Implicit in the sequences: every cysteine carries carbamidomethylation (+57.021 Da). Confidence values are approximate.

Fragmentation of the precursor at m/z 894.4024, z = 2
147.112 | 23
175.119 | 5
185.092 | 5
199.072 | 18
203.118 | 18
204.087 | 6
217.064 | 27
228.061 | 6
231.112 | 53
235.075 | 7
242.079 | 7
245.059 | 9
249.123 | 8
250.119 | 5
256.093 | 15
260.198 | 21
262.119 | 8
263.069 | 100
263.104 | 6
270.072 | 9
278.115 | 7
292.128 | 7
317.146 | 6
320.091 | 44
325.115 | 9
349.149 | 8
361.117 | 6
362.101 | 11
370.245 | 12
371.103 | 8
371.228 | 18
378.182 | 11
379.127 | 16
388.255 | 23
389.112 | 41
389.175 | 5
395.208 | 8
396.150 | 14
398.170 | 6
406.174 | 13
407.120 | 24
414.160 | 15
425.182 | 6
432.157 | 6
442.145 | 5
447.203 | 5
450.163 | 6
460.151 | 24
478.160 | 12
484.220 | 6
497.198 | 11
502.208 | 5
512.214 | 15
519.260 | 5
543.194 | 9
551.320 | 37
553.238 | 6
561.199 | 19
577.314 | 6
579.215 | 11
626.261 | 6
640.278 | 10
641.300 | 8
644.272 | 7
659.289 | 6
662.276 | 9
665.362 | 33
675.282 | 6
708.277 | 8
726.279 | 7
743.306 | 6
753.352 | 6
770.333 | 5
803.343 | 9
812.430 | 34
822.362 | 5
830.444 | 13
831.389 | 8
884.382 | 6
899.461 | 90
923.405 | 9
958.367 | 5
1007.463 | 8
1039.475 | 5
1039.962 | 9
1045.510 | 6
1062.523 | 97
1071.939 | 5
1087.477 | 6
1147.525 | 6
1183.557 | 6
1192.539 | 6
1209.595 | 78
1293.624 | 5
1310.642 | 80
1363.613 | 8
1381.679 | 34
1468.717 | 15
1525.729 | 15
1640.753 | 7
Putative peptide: M[+15.9949]DGSATFYSFNYQIK (near certain, 99%)
PTMs: oxidation on M1
Formula: C81H114N18O26S
Calculated mass: 1786.7872 Da
Error: +1.7 ppm
Matched intensity: 75%
Bonds covered: 14 of 14
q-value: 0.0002
Protein: HMW kininogen-II (Kng2, Q6S9I3)
Location: 65-79
Species: Mus musculus
Assignments: 147.11 is y1, 260.20 is y2, 388.26 is y3, 551.32 is y4, 665.36 is y5, 812.43 is y6, 899.46 is y7, 1062.52 is y8, 1209.60 is y9, 1310.64 is y10, 1381.68 is y11, 1468.72 is y12, 1525.73 is y13, 1640.75 is y14, 263.07 is b2, 320.09 is b3, 407.12 is b4, 478.16 is b5, 579.22 is b6, 726.28 is b7, 370.25 is y3-H2O, 371.23 is y3-NH3, 1045.51 is y8-NH3, 1293.62 is y10-NH3, 199.07 is b2-CH4SO, 245.06 is b2-H2O, 256.09 is b3-CH4SO, 389.11 is b4-H2O, 414.16 is b5-CH4SO, 460.15 is b5-H2O, 561.20 is b6-H2O, 662.28 is b7-CH4SO, 958.37 is b9-H2O, 235.08 is a2, 379.13 is a4, 450.16 is a5, 231.11 is int. TF-H2O, 249.12 is int. TF, 250.12 is int. NY-CO, 262.12 is int. FN, 278.12 is int. NY, 292.13 is int. YQ, 317.15 is int. GSAT, 349.15 is int. SFN, 398.17 is int. FYS, 406.17 is int. NYQ, 425.18 is int. FNY, 512.21 is int. YSFN, 519.26 is int. NYQI, 553.24 is int. FNYQ

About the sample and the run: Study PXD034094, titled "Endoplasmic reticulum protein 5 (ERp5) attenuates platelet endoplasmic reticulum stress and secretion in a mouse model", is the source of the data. Organism(s): Mus musculus. Sample details: genotype: wild type; material: platelet releasate; treatment: thrombin 0.5 U/ml; time: 5 min; sex: male. Digestion protease: trypsin. Spectra were recorded on Q Exactive HF using HCD fragmentation.